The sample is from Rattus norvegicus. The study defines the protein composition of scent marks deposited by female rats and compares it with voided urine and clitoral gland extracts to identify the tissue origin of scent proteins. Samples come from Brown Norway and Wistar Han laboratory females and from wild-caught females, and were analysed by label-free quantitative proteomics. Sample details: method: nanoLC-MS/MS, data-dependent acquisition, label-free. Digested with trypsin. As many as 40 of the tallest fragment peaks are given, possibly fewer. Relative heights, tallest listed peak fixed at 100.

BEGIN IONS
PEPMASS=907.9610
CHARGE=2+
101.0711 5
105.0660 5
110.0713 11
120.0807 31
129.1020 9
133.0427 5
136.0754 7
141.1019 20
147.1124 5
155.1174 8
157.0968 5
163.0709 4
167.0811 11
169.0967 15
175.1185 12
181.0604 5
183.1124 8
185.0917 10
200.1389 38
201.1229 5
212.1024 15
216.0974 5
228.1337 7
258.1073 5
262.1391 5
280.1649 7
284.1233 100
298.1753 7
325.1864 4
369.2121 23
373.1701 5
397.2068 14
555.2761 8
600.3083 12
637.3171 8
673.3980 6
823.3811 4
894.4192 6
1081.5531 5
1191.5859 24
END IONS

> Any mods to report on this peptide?
No, nothing to report.

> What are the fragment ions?
y1 (147.1124), y2 (262.1391), y5 (637.3171), y7 (823.3811), y8 (894.4192), y11 (1191.5859), b2 (228.1337), b3 (325.1864), y1-H2O (129.1020), y3-H2O (373.1701), a2 (200.1389), internal AAD (258.1073), internal LPS-H2O (280.1649), internal PAD (284.1233), internal LPS (298.1753), internal PSIA (369.2121), internal IPAD (397.2068), internal PSIAAD (555.2761), immonium F (120.0807)

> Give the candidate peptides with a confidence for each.
NIPADLPSIAADFVEDK
Probability: 99%

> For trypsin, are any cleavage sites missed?
Missed sites: 0.

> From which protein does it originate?
Albumin (Alb, P02770), residues 321 to 337.